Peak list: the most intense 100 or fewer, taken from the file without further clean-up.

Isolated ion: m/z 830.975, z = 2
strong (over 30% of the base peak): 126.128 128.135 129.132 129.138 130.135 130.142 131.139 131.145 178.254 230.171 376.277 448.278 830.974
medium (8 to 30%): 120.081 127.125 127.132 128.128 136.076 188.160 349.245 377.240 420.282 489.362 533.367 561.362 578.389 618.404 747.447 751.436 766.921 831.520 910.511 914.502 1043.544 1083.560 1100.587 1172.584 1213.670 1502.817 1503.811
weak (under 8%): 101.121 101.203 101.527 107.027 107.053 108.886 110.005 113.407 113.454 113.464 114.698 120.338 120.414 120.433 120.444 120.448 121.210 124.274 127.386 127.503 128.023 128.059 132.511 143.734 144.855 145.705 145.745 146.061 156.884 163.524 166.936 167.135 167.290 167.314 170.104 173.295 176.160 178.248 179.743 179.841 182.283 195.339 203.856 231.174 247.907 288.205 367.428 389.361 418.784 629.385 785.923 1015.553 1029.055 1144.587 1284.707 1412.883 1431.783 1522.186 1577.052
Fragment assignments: 120.081 is Imm-F, 126.128 is reporter, 127.125 is reporter, 127.132 is reporter, 128.128 is reporter, 128.135 is reporter, 129.132 is reporter, 129.138 is reporter, 130.135 is reporter, 130.142 is reporter, 131.139 is reporter, 131.145 is reporter, 136.076 is Imm-Y, 230.171 is cleaved tag, 231.174 is cleaved tag 13C, 349.245 is a1, 376.277 is y1, 377.240 is b1, 420.282 is a2, 448.278 is b2, 489.362 is y2, 533.367 is a3, 561.362 is b3, 618.404 is y3, 747.447 is y4, 751.436 is b4, 830.974 is precursor^2, 910.511 is y5, 914.502 is b5, 1015.553 is a6, 1043.544 is b6, 1083.560 is y6-NH3, 1100.587 is y6, 1144.587 is a7, 1172.584 is b7, 1213.670 is y7, 1284.707 is y8
Best hit: (+229.16)-FALW(+3.99)YEEIK(+229.16)
How sure: fairly high, 90%
Molecular formula: C75[13C]8H123N13[15N]2O20 | Matched intensity: 72% | Backbone bonds with an ion: 8 of 8 | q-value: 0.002 | Source protein: Adenylosuccinate lyase (Dhaf_1473, B8FP00) | Location: 154-162 | Taxon: Desulfitobacterium hafniense

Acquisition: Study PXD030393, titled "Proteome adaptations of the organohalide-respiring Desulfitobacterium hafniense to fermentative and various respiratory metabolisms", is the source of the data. The sample comes from Desulfitobacterium hafniense DCB-2. Conditions of this sample: strain: DCB-2; material: cells; extract: OFF-Gel peptide fraction; fraction: 02. Enzyme: trypsin. Fragmentation was carried out by HCD, with Orbitrap Fusion Lumos as the instrument.